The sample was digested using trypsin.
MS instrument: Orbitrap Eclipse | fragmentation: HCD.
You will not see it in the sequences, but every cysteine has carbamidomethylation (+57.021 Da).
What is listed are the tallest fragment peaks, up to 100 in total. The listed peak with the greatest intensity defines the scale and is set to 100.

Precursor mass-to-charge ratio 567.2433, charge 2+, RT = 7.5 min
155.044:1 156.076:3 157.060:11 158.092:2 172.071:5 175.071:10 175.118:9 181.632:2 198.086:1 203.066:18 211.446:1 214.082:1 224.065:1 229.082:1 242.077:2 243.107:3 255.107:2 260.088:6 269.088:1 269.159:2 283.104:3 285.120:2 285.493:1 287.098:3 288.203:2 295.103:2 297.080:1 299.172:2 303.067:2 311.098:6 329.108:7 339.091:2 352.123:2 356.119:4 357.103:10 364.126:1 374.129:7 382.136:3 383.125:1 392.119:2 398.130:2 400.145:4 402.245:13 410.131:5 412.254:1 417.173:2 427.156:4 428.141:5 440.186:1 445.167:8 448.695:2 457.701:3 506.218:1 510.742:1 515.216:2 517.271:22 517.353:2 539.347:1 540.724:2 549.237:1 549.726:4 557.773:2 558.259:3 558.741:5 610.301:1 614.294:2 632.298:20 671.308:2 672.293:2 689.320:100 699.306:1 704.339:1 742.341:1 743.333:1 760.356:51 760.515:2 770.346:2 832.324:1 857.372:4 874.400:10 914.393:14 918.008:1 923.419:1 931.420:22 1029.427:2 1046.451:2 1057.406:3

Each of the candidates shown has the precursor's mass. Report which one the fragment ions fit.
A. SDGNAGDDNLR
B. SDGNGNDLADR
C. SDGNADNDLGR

The answer is A.

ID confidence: 99%
Assigned peaks:
158.092,y1-NH3
172.071,int GN
175.071,a2
175.118,y1
203.066,b2
242.077,b3-H2O
243.107,int GNA
260.088,b3
287.098,int DGN
288.203,y2
356.119,b4-H2O
357.103,b4-NH3
374.129,b4
402.245,y3
417.173,a5
427.156,b5-H2O
428.141,b5-NH3
445.167,b5
457.701,y9-NH3²⁺
515.216,y10-NH3²⁺
517.271,y4
614.294,y5-H2O
632.298,y5
671.308,y6-H2O
672.293,y6-NH3
689.320,y6
742.341,y7-H2O
743.333,y7-NH3
760.356,y7
857.372,y8-NH3
874.400,y8
914.393,y9-NH3
931.420,y9
1029.427,y10-NH3
1046.451,y10